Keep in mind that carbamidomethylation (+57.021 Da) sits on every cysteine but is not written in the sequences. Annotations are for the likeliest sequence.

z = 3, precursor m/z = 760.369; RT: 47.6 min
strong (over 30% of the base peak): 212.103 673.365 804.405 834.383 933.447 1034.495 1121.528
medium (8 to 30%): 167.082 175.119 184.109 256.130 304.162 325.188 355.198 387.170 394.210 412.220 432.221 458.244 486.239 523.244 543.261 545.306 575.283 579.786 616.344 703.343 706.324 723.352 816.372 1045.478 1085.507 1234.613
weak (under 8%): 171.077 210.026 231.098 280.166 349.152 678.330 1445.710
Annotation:
  175.12 y1 +R
  304.16 y2 +E
  432.22 y3 +Q
  545.31 y4 +L
  616.34 y5 +A
  673.37 y6 +G
  804.41 y7 +M
  933.45 y8 +E
  1034.50 y9 +T
  1121.53 y10 +S
  1234.61 y11 +L
  1445.71 y13 +PN
  723.35 y13++
  387.17 b4
  486.24 b5 +V
  543.26 b6 +G
  706.32 b7 +Y
  834.38 b8 +Q
  1045.48 b10 +PN
  816.37 b8-H2O
  458.24 a5
  678.33 a7
  184.11 int. PN-CO
  212.10 int. PN
  231.10 int. TE
  256.13 int. PSA
  325.19 int. PNL
  349.15 int. GYQ
  355.20 int. PSAV
  412.22 int. PNLS
  575.28 int. PSAVGY
Peptide call: MPSAVGYQPNLSTEMGALQER
Assignment confidence: 0.98
PTMs: none | Molecular formula: C96H155N27O33S2 | Theoretical neutral mass: 2278.0722 Da | Backbone bonds with an ion: 16 of 20 | From protein: ATP synthase subunit beta (atpD, A0A0S4KNY5) | Species: Candidatus Nitrospira

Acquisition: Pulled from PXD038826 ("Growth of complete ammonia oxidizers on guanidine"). Source species: Candidatus Nitrospira inopinata. Cleavage enzyme: trypsin. Recorded with HCD fragmentation (instrument: Q Exactive HF).